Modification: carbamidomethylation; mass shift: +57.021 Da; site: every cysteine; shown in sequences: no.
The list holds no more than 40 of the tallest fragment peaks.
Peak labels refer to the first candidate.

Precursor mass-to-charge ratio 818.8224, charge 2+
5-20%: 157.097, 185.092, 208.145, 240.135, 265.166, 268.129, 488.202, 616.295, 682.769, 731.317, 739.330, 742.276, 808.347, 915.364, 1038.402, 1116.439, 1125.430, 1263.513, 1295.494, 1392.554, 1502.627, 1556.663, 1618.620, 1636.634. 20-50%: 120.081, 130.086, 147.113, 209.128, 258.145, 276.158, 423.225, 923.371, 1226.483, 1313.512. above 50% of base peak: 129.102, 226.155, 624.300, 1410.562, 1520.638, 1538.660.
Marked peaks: y1 at 147.113, y2 at 276.158, y3 at 423.225, y5 at 624.300, y6 at 739.330, b2 at 226.155, b6 at 616.295, b7 at 731.317, y1-H2O at 129.102, y1-NH3 at 130.086, y2-H2O at 258.145, y7-H3PO4 at 808.347, y8-H3PO4 at 923.371, y9-H3PO4 at 1038.402, y10-H3PO4 at 1125.430, y11-H3PO4 at 1226.483, y12-H3PO4 at 1313.512, y13-H3PO4 at 1410.562, b2-H2O at 208.145, b2-NH3 at 209.128, b9-H3PO4 at 915.364, b11-H3PO4 at 1116.439, b12-H3PO4 at 1263.513, b13-H3PO4 at 1392.554, parent at 1636.634, PS-CO internal at 157.097, PS internal at 185.092, PSTSD internal at 488.202, immonium F at 120.081
Shortlist:
1. KPSTSDDS(ph)DSNFEK (near certain, 99%)
Modifications: phosphorylation on S8
Molecular formula: C63H98N17O32P
Theoretical neutral mass: 1635.6301 Da
Cleavages seen: 8 of 13
Source protein: DNA topoisomerase 2-alpha (TOP2A, P11388)
Residues: 1467-1480
Species: Homo sapiens
Observed mass: 1635.630 Da
Stretches of unproven order: K1-P2, S3-D6, S10-N11

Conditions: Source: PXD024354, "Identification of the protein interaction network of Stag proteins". Sample origin: Homo sapiens. Recorded for this sample: strain: HCT116 RAD21-mAID-mClover OsTIR1; material: chromatin-bound protein immunoprecipitate. Digested with trypsin. The mass spectrometer used for acquisition was Q Exactive. Fragment m/z values are singly charged equivalents where a charge could be assigned, and as recorded otherwise.